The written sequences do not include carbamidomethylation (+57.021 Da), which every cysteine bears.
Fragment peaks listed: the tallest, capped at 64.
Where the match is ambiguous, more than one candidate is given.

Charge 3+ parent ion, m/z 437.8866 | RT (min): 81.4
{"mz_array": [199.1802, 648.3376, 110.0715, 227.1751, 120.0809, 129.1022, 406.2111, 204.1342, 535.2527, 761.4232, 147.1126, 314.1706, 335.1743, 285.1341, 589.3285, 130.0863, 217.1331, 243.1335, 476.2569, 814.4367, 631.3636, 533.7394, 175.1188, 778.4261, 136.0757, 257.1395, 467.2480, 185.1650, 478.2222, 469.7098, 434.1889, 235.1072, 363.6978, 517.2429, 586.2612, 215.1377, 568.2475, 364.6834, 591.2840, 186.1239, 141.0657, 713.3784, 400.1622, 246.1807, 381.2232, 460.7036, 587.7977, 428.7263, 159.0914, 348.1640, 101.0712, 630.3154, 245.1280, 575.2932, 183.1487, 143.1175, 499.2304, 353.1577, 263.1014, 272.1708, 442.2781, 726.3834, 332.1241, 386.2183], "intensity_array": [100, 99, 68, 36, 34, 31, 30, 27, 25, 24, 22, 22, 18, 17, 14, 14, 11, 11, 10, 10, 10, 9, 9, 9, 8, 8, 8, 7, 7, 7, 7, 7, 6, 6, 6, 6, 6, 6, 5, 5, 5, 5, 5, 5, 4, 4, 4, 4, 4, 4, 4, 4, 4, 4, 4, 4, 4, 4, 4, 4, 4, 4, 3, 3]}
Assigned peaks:
* 147.1126 = y1 +K
* 246.1807 = y2 +V
* 589.3285 = y6
* 726.3834 = y7 +H
* 363.6978 = y7²⁺
* 587.7977 = y11²⁺
* 285.1341 = b2 +HF
* 400.1622 = b3 +D
* 499.2304 = b4 +V
* 586.2612 = b5 +S
* 434.1889 = b8²⁺ +HGS
* 469.7098 = b9²⁺ +A
* 533.7394 = b10²⁺ +Q
* 129.1022 = y1-H2O
* 130.0863 = y1-NH3
* 568.2475 = b5-H2O
* 353.1577 = b6-H2O²⁺
* 460.7036 = b9-H2O²⁺
* 257.1395 = a2
* 101.0712 = imm(Q)
* 110.0715 = imm(H)
* 120.0809 = imm(F)
Match: HFDVSHGSAQVK 0.99
Modified residues: none; Chemical formula: C57H86N18O18; Calculated mass: 1310.6367 Da; Error: +0.9 ppm; Intensity explained: 33%; Bond coverage: 10 of 11; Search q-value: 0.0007; Neutral mass: 1310.638 Da; Peptide ends: one end was not made by the enzyme

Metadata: The sample under study is from Mus musculus. Recorded for this sample: genotype: wild type; material: lung; extract: integral membrane fraction (carbonate-extracted); time: adult. Protease for the digest: trypsin.